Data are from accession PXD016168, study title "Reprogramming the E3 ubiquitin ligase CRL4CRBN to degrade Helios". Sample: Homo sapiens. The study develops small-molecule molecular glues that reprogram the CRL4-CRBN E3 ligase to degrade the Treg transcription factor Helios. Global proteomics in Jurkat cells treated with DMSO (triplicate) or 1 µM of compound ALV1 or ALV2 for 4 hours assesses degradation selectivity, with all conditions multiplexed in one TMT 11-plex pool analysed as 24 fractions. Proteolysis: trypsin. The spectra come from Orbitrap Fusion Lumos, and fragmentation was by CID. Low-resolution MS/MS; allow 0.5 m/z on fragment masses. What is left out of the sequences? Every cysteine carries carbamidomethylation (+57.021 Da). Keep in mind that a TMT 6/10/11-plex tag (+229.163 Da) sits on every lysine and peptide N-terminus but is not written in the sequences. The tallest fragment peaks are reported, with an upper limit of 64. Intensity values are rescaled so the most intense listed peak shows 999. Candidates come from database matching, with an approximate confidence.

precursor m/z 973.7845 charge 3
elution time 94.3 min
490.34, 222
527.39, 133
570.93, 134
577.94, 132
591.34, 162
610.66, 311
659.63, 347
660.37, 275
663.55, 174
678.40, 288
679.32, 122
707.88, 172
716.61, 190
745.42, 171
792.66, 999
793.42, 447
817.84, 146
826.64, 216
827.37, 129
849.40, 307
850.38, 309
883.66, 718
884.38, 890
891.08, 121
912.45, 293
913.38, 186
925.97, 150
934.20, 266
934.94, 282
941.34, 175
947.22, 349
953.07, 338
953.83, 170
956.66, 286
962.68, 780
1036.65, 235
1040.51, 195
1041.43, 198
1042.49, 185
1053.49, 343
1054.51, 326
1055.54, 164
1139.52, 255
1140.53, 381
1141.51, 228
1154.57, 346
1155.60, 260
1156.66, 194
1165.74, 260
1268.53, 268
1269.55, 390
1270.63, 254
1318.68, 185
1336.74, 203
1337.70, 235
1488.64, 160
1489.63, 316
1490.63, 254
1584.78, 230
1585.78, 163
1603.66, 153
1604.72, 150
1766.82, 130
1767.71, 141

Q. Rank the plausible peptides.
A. FM(ox)CEVQVEGYNYTGM(ox)GNSTNK (high)

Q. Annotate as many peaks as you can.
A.
490.34: y2
591.34: y3
678.40: y4
849.40: y6
1053.49: y8
527.39: y8++
1154.57: y9
577.94: y9++
659.63: y10++
716.61: y11++
826.64: y13++
891.08: y14++
912.45: b5
1040.51: b6
1139.52: b7
1268.53: b8
1488.64: b10
883.66: b12++
934.20: b13++
962.68: b14++
660.37: y4-H2O
884.38: a5
679.32: y4 iso1
913.38: b5 iso1
1155.60: y9 iso1